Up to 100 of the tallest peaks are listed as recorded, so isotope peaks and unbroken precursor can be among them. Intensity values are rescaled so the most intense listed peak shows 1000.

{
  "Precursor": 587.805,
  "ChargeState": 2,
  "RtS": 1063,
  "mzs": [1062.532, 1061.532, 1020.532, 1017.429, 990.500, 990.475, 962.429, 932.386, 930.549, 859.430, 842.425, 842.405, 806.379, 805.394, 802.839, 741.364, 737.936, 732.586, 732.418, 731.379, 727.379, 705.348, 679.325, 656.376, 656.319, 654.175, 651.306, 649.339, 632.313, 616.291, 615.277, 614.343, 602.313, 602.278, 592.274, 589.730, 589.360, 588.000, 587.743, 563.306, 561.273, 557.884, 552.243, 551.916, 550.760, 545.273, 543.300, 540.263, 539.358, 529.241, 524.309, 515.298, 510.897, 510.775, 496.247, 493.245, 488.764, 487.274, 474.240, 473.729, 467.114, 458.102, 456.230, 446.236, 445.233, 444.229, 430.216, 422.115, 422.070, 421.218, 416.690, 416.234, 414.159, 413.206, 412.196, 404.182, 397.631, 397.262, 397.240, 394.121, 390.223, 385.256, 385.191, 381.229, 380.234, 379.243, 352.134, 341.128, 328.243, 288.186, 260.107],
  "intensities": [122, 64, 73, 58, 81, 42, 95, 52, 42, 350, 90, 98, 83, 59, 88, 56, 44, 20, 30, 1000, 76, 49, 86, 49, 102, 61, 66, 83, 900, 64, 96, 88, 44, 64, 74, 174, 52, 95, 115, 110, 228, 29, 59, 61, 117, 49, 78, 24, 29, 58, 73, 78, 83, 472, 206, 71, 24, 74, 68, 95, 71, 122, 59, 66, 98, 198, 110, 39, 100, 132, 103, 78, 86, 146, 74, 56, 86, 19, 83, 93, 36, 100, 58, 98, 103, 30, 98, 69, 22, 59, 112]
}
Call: LAMQVASGNQR (confidence 0.99)
Modified residues: none | Elemental formula: C47H83N17O16S | Intensity explained: 40% | Bonds covered: 7 of 10 | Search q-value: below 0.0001 | Protein match: tRNA modification GTPase MnmE (mnmE, Q57AJ6) | Species: Brucella abortus
Peak labels:
* 474.240 = y4
* 561.273 = y5
* 632.313 = y6
* 731.379 = y7
* 859.430 = y8
* 430.216 = y8(2+)
* 990.475 = y9
* 1061.532 = y10
* 444.229 = b4
* 543.300 = b5
* 614.343 = b6
* 456.230 = y4-18
* 615.277 = y6-17
* 842.405 = y8-17
* 421.218 = y8-18(2+)
* 741.364 = b8-17
* 416.234 = a4
* 515.298 = a5
* 445.233 = b4+i

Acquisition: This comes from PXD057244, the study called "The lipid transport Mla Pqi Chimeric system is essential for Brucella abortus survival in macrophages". The biological material was derived from Brucella abortus. Sample details: material: cell lysate; extract: Strep-tag affinity pull-down of MpcA (MagStrep XT beads). Proteins were digested with trypsin. Spectra from timsTOF Pro.